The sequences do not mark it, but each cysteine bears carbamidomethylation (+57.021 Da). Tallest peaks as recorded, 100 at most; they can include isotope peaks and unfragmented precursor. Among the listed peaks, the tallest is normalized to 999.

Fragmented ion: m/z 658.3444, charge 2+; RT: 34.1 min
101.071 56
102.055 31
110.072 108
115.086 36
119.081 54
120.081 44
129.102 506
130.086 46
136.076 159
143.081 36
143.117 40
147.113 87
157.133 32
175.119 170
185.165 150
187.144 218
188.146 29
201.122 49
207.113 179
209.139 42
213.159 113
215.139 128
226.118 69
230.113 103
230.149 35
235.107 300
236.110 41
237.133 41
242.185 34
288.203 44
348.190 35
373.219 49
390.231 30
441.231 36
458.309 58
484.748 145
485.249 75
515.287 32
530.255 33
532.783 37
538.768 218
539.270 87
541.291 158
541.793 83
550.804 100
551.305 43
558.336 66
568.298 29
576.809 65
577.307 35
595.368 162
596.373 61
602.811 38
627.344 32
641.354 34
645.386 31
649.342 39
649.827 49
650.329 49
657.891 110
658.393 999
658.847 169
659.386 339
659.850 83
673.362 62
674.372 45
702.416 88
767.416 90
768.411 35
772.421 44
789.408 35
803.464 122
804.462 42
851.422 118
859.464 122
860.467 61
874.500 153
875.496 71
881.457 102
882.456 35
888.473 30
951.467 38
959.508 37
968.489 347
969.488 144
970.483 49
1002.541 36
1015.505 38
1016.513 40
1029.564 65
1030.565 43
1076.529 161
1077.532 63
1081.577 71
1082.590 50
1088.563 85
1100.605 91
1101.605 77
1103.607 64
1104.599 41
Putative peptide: YAISNGDHGIIR
Confidence: 0.99
Molecular formula: C57H90N18O18 | Monoisotopic mass: 1314.6680 Da | Explained intensity: 31% | Measured neutral mass: 1314.674 Da
Matched peaks: 175.119 y1 | 288.203 y2 | 458.309 y4 | 595.368 y5 | 767.416 y7 | 881.457 y8 | 441.231 y8++ | 968.489 y9 | 484.748 y9++ | 1081.577 y10 | 541.291 y10++ | 576.809 y11++ | 235.107 b2 | 348.190 b3 | 951.467 y9-NH3 | 568.298 y11-NH3++ | 207.113 a2 | 649.342 precursor-H2O++ | 649.827 precursor-NH3++ | 110.072 imm. H | 136.076 imm. Y | 236.110 b2 iso1 | 485.249 y9++ iso1 | 541.793 y10++ iso1 | 577.307 y11++ iso1 | 596.373 y5 iso1 | 650.329 precursor-NH3++ iso1 | 882.456 y8 iso1 | 969.488 y9 iso1
Probable second peptide in the scan: TLAGLSVDGKPTR, 2+, precursor 657.87. Ions: 215.139 b2 | 373.219 y3 | 558.336 y5 | 673.362 y6 | 859.464 y8 | 1029.564 y10 | 1100.605 y11

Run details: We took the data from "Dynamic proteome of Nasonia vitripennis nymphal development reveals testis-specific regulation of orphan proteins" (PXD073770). In terms of species, the sample is from Nasonia vitripennis. The proteins underwent trypsin digestion. These spectra were measured on Q Exactive HF.